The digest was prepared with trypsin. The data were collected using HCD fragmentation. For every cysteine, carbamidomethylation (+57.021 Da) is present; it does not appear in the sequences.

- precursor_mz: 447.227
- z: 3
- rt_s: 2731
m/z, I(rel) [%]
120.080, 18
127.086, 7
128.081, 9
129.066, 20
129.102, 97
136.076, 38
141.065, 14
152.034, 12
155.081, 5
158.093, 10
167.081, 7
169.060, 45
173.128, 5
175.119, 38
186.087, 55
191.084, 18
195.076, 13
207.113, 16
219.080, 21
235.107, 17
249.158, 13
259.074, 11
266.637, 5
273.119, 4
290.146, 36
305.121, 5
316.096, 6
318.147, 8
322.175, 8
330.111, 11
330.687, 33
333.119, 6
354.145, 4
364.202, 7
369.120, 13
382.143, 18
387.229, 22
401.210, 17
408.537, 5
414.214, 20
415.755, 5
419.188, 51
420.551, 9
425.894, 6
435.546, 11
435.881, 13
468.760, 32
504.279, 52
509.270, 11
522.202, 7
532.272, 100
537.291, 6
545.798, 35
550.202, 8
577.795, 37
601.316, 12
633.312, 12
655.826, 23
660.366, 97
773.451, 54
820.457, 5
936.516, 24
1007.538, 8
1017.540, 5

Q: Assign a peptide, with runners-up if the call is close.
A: {"GQM[Oxidation]AYIKLEDR": "99%"}

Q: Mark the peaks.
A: 175.119 y1, 290.146 y2, 419.188 y3, 532.272 y4, 266.637 y4++, 660.366 y5, 330.687 y5++, 773.451 y6, 387.229 y6++, 936.516 y7, 468.760 y7++, 504.279 y8++, 577.795 y9++, 186.087 b2, 333.119 b3, 273.119 y2-NH3, 322.175 y5-NH3++, 545.798 y9-CH4SO++, 633.312 y10-NH3++, 169.060 b2-NH3, 316.096 b3-NH3, 158.093 a2, 425.894 p-CH4SO+++, 191.084 int. M[Oxidation]A-CO, 207.113 int. AY-CO, 219.080 int. M[Oxidation]A, 235.107 int. AY, 382.143 int. M[Oxidation]AY, 136.076 Imm-Y

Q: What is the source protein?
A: Adaptin ear-binding coat-associated protein 2 (NECAP2, Q9NVZ3), residues 52 to 62.

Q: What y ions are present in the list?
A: y1, y2, y3, y4, y5, y6, y7, y8 and y9.

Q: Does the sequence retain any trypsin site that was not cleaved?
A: 1 skipped, after K7.